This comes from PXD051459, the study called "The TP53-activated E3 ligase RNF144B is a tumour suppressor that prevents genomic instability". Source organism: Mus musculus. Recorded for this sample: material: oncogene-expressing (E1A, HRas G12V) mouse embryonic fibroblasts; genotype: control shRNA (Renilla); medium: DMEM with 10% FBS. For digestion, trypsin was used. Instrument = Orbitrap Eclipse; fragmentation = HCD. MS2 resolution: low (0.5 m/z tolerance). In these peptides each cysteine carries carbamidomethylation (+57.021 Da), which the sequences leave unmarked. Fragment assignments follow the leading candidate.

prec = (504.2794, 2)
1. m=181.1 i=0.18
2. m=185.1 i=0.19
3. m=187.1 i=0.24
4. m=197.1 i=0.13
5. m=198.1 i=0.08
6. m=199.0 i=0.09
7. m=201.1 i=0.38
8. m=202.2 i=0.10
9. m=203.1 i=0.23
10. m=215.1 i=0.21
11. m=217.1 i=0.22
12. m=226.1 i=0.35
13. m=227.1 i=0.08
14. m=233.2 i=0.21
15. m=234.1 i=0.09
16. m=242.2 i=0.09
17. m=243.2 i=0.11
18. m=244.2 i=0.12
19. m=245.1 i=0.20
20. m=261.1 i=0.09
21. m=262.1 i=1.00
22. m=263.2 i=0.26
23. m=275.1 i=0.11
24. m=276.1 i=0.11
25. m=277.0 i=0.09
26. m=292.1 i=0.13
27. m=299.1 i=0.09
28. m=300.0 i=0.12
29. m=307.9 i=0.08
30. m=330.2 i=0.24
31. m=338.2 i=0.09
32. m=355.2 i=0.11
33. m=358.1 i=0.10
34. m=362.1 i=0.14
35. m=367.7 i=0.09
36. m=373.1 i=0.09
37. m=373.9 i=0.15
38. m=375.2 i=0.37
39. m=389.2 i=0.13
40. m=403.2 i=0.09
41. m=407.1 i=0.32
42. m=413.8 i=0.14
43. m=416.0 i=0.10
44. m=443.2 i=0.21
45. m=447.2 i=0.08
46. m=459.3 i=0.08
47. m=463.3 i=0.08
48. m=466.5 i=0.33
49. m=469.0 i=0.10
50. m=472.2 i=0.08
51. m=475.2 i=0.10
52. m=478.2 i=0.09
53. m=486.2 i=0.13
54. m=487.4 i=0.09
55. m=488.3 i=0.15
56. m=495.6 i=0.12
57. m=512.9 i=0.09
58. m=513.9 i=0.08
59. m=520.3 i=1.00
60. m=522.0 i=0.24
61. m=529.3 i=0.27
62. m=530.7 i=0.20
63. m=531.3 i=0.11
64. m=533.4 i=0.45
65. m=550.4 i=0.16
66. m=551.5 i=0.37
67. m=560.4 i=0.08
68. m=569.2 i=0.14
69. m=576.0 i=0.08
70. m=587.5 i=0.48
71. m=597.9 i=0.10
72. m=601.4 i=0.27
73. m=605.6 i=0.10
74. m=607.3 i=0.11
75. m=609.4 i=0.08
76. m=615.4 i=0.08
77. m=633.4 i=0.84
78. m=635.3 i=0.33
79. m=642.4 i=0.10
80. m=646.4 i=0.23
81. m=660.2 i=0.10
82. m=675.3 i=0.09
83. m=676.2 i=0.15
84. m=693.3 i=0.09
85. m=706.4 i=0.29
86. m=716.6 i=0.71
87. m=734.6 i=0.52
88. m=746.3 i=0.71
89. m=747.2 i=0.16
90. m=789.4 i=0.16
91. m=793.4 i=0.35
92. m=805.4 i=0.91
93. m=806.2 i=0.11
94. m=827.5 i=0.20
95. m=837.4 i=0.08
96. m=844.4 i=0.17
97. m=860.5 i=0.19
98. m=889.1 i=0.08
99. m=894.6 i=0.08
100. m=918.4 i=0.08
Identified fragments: y2 (262.1); b4 (520.3); b5 (633.4); y6 (716.6); b6 (746.3); y3 (375.2); b3 (407.1); y5 (601.4); y7 (844.4); b6 isotope (747.2); y4 (488.3); b2 (292.1); b3-H2O (389.2); b2-NH3 (275.1)
First choice: YQDLLISR (probable)
Modified residues: none; Calculated mass: 1006.5447 Da; Precursor error: -0.5 ppm; Backbone bonds with an ion: 6 of 7; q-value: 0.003; Species: Mus musculus; Residues whose order the peaks leave open: S7-R8